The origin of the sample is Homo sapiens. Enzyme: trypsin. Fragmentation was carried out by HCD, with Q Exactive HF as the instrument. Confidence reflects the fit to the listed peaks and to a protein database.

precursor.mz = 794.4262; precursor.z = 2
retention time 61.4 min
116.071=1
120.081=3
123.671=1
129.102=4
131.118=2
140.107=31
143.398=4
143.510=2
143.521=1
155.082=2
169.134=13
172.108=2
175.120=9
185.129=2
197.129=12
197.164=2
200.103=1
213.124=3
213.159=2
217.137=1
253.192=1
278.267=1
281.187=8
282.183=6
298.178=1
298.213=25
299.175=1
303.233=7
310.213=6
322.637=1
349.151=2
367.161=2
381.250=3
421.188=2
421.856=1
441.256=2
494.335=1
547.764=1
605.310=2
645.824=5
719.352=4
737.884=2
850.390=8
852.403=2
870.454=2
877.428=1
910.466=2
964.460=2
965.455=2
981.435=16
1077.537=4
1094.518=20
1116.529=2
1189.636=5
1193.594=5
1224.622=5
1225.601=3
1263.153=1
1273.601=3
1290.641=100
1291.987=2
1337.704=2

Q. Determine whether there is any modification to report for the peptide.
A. Yes (propionylation on K2 and propionylation on K9).

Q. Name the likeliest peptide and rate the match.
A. IK(+56.03)PVLMMNK(+56.03)MDR (prob. 90%)

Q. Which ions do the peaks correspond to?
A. 175.120 y1, 421.188 y3, 605.310 y4, 719.352 y5, 850.390 y6, 981.435 y7, 1094.518 y8, 547.764 y8²⁺, 1193.594 y9, 1290.641 y10, 645.824 y10²⁺, 737.884 y11²⁺, 298.213 b2, 494.335 b4, 281.187 b2-NH3, 169.134 int PV-CO, 197.129 int PV, 213.159 int VL, 282.183 int K(+56.03)P, 299.175 int NK(+56.03), 310.213 int PVL, 381.250 int K(+56.03)PV, 441.256 int PVLM

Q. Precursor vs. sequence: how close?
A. The calculated m/z equals 794.4246; accordingly, the error equals +2.0 ppm.

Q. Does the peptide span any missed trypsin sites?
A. No site was missed.

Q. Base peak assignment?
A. The peak at m/z 1290.641 is assigned to y10, which represents the last 10 residues (PVLMMNKMDR), charge 1+.